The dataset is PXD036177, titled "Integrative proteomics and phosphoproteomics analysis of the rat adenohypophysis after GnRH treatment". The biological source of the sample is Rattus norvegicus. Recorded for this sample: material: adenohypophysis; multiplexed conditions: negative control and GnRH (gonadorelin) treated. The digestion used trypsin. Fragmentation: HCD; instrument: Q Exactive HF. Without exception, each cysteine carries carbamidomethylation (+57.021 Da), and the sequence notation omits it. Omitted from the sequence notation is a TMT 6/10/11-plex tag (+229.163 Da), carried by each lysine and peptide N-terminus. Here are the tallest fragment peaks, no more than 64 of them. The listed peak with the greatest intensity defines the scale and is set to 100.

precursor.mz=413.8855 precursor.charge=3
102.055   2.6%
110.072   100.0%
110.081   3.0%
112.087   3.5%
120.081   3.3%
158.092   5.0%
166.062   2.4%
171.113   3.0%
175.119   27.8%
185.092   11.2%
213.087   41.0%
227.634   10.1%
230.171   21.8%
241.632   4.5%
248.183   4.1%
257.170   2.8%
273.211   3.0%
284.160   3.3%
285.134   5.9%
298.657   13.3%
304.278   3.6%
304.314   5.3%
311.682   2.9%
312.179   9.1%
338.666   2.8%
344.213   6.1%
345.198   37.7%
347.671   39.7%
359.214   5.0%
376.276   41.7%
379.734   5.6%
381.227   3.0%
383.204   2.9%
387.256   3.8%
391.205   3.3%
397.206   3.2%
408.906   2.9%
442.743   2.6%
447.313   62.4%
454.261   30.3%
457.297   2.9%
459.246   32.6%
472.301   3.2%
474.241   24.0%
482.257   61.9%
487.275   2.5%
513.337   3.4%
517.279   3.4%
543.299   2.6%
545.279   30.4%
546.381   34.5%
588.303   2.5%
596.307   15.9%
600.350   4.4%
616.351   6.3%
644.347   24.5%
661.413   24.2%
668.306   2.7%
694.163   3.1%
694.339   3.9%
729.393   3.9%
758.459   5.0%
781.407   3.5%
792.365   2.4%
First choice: EDAVHFHR, probability 0.99
Mods: only the fixed ones | Explained intensity: 39% | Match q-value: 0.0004 | Protein match: Oxygen-dependent coproporphyrinogen-III oxidase, mitochondrial (Cpox, Q3B7D0) | Organism: Rattus norvegicus | Precursor neutral mass: 1238.635 Da | Stretches of unproven order: none
Marked peaks:
102.055   2.6% "immonium E"
110.072   100.0% "immonium H"
110.081   3.0% "?"
112.087   3.5% "immonium R-17"
120.081   3.3% "immonium F"
158.092   5.0% "y1-17"
166.062   2.4% "?"
171.113   3.0% "?"
175.119   27.8% "y1"
185.092   11.2% "?"
213.087   41.0% "?"
227.634   10.1% "?"
230.171   21.8% "cleaved tag"
241.632   4.5% "?"
248.183   4.1% "?"
257.170   2.8% "?"
273.211   3.0% "?"
284.160   3.3% "?"
285.134   5.9% "?"
298.657   13.3% "y4^2+"
304.278   3.6% "?"
304.314   5.3% "?"
311.682   2.9% "?"
312.179   9.1% "y2"
338.666   2.8% "?"
344.213   6.1% "?"
345.198   37.7% "?"
347.671   39.7% "?"
359.214   5.0% "b1"
376.276   41.7% "?"
379.734   5.6% "?"
381.227   3.0% "?"
383.204   2.9% "?"
387.256   3.8% "?"
391.205   3.3% "b5^2+"
397.206   3.2% "?"
408.906   2.9% "?"
442.743   2.6% "?"
447.313   62.4% "?"
454.261   30.3% "?"
457.297   2.9% "?"
459.246   32.6% "y3"
472.301   3.2% "?"
474.241   24.0% "b2"
482.257   61.9% "?"
487.275   2.5% "?"
513.337   3.4% "?"
517.279   3.4% "a3"
543.299   2.6% "?"
545.279   30.4% "b3"
546.381   34.5% "?"
588.303   2.5% "?"
596.307   15.9% "y4"
600.350   4.4% "?"
616.351   6.3% "a4"
644.347   24.5% "b4"
661.413   24.2% "?"
668.306   2.7% "?"
694.163   3.1% "?"
694.339   3.9% "?"
729.393   3.9% "?"
758.459   5.0% "?"
781.407   3.5% "b5"
792.365   2.4% "?"